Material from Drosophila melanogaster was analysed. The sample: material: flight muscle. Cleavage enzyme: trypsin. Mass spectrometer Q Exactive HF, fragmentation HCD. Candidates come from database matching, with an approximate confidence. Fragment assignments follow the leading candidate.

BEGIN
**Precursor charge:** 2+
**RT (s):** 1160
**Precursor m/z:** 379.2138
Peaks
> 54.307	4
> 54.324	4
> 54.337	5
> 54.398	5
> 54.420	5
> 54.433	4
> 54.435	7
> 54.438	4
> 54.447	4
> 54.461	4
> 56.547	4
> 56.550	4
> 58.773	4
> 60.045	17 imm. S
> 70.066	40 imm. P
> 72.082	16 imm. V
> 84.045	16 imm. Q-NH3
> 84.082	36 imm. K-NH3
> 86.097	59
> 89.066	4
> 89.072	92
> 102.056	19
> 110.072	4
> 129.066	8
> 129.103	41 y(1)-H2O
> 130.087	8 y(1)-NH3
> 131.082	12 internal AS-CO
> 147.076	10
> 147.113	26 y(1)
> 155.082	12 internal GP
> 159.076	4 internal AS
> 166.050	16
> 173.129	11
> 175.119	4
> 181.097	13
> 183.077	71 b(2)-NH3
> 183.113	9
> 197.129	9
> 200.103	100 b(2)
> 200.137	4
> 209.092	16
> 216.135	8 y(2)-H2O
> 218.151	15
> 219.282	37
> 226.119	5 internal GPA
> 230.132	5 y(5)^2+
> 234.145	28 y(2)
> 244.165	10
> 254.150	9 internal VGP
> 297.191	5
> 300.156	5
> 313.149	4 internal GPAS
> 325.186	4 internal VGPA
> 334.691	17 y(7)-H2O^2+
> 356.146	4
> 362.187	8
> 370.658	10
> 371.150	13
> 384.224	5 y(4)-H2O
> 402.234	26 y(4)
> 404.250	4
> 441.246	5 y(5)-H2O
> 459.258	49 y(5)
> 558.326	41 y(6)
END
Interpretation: AQVGPASK, high
Chemical formula: C32H56N10O11 | Theoretical neutral mass: 756.4130 Da | Share of listed intensity explained: 58% | Bonds covered: 5 of 7